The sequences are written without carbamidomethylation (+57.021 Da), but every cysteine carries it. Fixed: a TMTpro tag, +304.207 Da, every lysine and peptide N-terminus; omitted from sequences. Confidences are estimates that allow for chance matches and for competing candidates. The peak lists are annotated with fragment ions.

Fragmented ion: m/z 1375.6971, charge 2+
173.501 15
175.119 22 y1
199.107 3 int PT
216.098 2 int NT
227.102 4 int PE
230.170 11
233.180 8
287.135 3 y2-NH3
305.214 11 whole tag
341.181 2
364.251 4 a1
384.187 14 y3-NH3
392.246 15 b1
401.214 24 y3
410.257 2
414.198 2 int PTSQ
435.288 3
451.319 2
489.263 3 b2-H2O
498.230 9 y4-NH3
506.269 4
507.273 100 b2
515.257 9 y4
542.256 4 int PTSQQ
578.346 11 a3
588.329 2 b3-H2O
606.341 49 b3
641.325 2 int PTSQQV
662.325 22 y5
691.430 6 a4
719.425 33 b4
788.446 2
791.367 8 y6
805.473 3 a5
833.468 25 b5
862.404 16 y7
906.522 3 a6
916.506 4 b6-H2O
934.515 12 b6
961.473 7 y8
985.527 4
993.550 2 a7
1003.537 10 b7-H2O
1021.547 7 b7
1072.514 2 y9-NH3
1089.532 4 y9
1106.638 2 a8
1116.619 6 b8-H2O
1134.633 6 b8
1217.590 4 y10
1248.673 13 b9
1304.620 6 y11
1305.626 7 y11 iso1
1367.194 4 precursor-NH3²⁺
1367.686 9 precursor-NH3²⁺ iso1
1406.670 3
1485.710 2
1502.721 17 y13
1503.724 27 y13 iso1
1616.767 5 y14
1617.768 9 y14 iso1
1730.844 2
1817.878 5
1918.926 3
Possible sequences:
1) SDVLNTSLNPTSQQVAEFNPER (99%)
Modifications: only the fixed ones | Elemental formula: C111[13C]7H189N31[15N]2O42 | Theoretical neutral mass: 2749.3843 Da | Error: -1.7 ppm | Share of listed intensity explained: 89% | Cleavages seen: 19 of 21 | From protein: Receptor-type tyrosine-protein phosphatase zeta (Ptprz1, Q62656) | Protein positions: 493-514 | Protein's organism: Rattus norvegicus

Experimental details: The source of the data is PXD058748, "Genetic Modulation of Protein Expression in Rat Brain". This one is from Rattus norvegicus. The proteins had been digested by trypsin. These are HCD spectra acquired on Orbitrap Fusion.